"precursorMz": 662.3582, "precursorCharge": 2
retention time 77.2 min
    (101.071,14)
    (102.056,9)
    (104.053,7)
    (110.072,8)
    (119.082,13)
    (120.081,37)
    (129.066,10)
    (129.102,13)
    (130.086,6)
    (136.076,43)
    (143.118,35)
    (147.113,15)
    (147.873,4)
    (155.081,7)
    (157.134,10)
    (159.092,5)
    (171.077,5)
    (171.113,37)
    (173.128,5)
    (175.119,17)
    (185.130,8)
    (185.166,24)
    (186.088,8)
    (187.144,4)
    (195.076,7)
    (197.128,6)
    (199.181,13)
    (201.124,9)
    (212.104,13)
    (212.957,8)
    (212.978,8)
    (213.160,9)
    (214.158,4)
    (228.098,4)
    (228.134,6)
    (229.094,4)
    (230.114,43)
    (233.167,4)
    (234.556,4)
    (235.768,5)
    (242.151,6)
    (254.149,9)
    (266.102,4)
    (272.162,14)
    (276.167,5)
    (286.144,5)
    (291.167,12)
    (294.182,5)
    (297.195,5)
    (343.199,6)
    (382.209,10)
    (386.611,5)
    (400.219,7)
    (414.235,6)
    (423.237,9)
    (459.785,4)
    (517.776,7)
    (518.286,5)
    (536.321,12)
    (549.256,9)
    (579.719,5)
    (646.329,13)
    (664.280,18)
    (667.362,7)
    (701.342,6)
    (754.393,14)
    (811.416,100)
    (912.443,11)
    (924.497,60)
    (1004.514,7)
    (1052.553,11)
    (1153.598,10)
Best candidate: AVTQLGSMLFTR
ID confidence: confident, 99%
Elemental formula: C58H98N16O17S; Mass error: +0.1 ppm; Intensity explained: 56%
What each peak is: Imm-Q 101.071; Imm-M 104.053; Imm-F 120.081; a2+ 143.118; b2+ 171.113; internal VT-CO 173.128; y1+ 175.119; internal VT 201.124; internal TQ-H2O 212.104; internal TQ 230.114; internal QL 242.151; b3-H2O+ 254.149; b3+ 272.162; y2+ 276.167; internal TQL 343.199; b4-H2O+ 382.209; b4+ 400.219; y3+ 423.237; y9-H2O++ 517.776; y4+ 536.321; y5+ 667.362; y6+ 754.393; y7+ 811.416; y8+ 924.497; y9+ 1052.553; y10+ 1153.598

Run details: The sample was obtained from Bos taurus. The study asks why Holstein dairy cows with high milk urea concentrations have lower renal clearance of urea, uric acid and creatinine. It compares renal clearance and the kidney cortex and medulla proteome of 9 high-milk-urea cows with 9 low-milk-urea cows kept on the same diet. Conditions of this sample: strain: German Holstein; material: kidney cortex and medulla; medium: total mixed ration, 15% crude protein. Protein digestion was performed with trypsin. MS/MS acquired on Q Exactive HF.